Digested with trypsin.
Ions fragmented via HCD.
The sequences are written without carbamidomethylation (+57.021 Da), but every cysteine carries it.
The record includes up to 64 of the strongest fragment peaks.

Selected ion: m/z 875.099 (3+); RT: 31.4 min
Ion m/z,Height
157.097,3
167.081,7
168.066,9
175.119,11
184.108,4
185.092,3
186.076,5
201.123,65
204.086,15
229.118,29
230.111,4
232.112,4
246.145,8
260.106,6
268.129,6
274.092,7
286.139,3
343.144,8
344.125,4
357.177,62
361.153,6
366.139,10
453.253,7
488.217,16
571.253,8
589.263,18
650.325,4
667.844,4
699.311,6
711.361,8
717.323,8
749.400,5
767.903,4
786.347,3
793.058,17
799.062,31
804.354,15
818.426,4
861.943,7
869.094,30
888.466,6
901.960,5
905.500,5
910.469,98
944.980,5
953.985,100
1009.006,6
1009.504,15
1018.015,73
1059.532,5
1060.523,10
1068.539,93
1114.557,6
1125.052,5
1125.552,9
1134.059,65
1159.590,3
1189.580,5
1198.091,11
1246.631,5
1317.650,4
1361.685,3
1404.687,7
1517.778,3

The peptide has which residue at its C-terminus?
Arginine, i.e. R.

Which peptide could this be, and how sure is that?
DIQMTQSPSTLSASVGDRVTITCR
Probability: 99%

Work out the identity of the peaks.
VG internal = 157.097 | SP-18 internal = 167.081 | y1 = 175.119 | SP internal = 185.092 | a2 = 201.123 | b2 = 229.118 | TQ internal = 230.111 | QM-28 internal = 232.112 | QM internal = 260.106 | PST-18 internal = 268.129 | PST internal = 286.139 | QMT-18 internal = 343.144 | b3 = 357.177 | QMT internal = 361.153 | y7(2+) = 453.253 | b4 = 488.217 | b5-18 = 571.253 | b5 = 589.263 | y5 = 650.325 | y12(2+) = 667.844 | b6-18 = 699.311 | y13(2+) = 711.361 | b6 = 717.323 | y6 = 749.400 | y14(2+) = 767.903 | b7-18 = 786.347 | y22(3+) = 799.062 | b7 = 804.354 | y15(2+) = 818.426 | y16(2+) = 861.943 | precursor-18(3+) = 869.094 | y7-17 = 888.466 | y17-17(2+) = 901.960 | y7 = 905.500 | y17(2+) = 910.469 | y18-18(2+) = 944.980 | y18(2+) = 953.985 | y19-18(2+) = 1009.006 | y19-17(2+) = 1009.504 | y19(2+) = 1018.015 | y9-18 = 1059.532 | y9-17 = 1060.523 | y20(2+) = 1068.539 | y21-18(2+) = 1125.052 | y21-17(2+) = 1125.552 | y21(2+) = 1134.059 | y10-17 = 1159.590 | y22-17(2+) = 1189.580 | y22(2+) = 1198.091 | y12-17 = 1317.650 | y13-17 = 1404.687 | y14-17 = 1517.778